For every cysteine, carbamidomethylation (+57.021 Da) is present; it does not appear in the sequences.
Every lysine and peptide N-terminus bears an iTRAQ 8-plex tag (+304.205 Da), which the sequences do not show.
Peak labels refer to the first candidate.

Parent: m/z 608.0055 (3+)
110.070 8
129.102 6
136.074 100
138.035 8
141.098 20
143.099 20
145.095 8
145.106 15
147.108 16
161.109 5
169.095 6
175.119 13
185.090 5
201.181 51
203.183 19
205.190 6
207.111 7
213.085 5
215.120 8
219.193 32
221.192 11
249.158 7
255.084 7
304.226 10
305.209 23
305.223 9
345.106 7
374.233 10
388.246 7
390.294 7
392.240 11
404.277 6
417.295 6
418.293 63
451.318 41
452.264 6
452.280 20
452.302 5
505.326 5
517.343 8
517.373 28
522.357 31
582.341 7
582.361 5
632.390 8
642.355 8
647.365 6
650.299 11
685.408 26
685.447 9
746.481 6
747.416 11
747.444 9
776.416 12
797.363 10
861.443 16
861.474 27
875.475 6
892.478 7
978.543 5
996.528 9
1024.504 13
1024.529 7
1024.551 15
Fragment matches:
451.318: y1 +K
522.357: y2 +A
685.408: y3 +Y
418.293: b1 +I
517.373: b2 +V
632.390: b3 +N[+0.9840]
747.416: b4 +D
861.474: b5 +N
1024.529: b6 +Y
505.326: y2-17
390.294: a1
996.528: a6
345.106: int. N[+0.9840]DN
136.074: Y immonium
Best hit: IVN[+0.9840]DNYLYAK (98%)
PTMs: deamidation on N3 | Elemental formula: C70[13C]14H132N18[15N]2O24 | Monoisotopic mass: 1821.0134 Da | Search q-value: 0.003 | Stretches of unproven order: none

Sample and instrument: The sample derives from Arachis hypogaea. The sample: run type: fraction series; material: shell; extract: high-pH reversed-phase peptide fraction; itraq channels: mixed treatment conditions. Digestion was done with trypsin. MS used: TripleTOF 5600.